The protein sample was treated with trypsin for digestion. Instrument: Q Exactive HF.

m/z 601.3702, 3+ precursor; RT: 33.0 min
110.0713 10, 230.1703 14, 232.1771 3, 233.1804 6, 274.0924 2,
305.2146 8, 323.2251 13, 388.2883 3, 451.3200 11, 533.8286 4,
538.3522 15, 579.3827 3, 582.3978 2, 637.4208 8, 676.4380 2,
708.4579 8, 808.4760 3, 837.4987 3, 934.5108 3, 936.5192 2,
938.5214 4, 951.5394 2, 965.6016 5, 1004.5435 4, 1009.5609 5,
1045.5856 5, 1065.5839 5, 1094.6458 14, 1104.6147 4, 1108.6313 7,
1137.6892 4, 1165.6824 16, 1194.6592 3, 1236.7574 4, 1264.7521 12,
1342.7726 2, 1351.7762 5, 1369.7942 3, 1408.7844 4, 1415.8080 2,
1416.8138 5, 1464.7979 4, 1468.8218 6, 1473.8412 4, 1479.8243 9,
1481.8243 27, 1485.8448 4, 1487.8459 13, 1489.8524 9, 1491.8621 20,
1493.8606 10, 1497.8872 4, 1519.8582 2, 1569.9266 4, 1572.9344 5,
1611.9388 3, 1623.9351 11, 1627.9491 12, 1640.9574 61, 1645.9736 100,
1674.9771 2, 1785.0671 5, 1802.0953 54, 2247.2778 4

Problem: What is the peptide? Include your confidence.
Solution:
  (+304.21)-K(+304.21)NNEAVSK(+304.21) [99%]

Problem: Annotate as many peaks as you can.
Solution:
451.3200 y1
538.3522 y2
637.4208 y3
708.4579 y4
837.4987 y5
951.5394 y6
1065.5839 y7
965.6016 b3
1094.6458 b4
1165.6824 b5
1264.7521 b6
1351.7762 b7
934.5108 y6-17
1137.6892 a5
1236.7574 a6
1802.0953 precursor
305.2146 intact tag